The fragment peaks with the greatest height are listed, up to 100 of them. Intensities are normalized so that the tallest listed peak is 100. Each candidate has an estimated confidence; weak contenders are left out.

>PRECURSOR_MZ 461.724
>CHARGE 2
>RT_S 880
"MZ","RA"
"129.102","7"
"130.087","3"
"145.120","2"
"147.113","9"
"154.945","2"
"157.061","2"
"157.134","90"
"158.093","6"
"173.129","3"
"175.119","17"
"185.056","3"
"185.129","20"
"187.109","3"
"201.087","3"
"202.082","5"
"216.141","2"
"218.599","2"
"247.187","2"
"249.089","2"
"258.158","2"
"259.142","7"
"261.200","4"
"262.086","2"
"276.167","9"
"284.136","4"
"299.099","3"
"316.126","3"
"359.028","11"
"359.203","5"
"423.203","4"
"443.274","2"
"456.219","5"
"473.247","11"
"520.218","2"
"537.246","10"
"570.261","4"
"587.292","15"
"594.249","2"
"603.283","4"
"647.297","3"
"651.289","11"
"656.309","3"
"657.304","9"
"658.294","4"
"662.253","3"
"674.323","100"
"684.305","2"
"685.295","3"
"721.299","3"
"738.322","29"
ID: ALSNNM[+15.9949]TR [99%]
Calculated mass: 921.4338 Da; Share of listed intensity explained: 76%; Bonds covered: 6 of 7; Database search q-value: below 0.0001; Source protein: Probable transcriptional regulatory protein PMI1113 (PMI1113, B4ETP5); Precursor neutral mass: 921.433 Da; Order not fixed by the main ion series: A1-L2
Labelled peaks:
a2	157.134
y1-NH3	158.093
y1	175.119
b2	185.129
int(SN)	202.082
int(M[+15.9949]T)	249.089
y2-H2O	258.158
y2-NH3	259.142
int(NM[+15.9949])	262.086
y2	276.167
int(SNN)	316.126
y3-CH4SO	359.203
y3	423.203
y4-CH4SO	473.247
y4-NH3	520.218
y4	537.246
y5-CH4SO	587.292
y5	651.289
y6-CH4SO	674.323
y6-NH3	721.299
y6	738.322

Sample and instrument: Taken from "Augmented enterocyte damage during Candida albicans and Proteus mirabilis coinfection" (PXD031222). Species listed for the study: Candida albicans and Proteus mirabilis HI4320. The sample: strain: HI4320; medium: KBM cell culture medium; treatment: none (unconditioned medium); time: 5 h. The protein sample was treated with trypsin for digestion. Instrument for these spectra: Q Exactive HF.